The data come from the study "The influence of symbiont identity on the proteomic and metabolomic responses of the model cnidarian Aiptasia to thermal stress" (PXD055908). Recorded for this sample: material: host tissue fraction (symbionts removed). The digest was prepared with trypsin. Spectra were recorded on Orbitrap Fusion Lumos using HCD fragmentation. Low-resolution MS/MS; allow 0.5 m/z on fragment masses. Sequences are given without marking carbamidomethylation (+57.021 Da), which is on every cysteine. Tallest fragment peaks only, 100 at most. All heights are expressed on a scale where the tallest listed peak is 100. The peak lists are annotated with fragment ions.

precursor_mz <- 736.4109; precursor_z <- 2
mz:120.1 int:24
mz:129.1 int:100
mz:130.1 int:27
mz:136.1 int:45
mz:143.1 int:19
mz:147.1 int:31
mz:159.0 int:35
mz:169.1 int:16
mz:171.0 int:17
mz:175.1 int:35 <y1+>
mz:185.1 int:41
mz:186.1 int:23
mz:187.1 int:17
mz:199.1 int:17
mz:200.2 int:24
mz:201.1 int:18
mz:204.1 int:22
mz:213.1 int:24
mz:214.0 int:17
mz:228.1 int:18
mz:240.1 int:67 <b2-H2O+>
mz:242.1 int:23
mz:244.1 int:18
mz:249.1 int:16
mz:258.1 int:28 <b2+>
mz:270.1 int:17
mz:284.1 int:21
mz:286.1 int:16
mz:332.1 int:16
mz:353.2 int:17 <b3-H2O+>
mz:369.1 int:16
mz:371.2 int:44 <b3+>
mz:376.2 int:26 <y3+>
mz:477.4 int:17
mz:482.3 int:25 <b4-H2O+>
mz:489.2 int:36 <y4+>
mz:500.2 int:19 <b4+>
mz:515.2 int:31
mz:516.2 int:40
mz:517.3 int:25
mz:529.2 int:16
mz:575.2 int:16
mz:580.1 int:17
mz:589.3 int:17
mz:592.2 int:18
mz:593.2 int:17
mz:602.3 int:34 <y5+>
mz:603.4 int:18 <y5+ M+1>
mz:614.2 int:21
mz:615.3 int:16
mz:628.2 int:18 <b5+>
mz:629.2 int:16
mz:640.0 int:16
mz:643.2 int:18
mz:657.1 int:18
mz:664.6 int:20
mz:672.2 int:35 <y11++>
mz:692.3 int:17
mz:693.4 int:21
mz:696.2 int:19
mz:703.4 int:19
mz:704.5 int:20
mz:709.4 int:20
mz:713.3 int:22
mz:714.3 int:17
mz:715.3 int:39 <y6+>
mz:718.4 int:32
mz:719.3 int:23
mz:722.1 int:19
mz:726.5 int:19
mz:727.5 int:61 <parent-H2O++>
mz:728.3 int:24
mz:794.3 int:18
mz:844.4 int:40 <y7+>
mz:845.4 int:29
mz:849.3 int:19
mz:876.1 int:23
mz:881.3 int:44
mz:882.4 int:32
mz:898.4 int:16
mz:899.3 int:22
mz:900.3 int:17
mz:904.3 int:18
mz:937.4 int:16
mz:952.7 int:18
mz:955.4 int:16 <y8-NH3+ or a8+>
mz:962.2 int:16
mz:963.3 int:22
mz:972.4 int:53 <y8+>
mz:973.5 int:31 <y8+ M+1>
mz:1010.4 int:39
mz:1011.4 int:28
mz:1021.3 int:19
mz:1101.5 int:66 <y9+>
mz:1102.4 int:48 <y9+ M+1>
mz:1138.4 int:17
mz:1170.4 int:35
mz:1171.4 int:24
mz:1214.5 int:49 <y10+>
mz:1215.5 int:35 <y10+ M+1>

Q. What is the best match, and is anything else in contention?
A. EKLEQELILSNR (firm, 99%)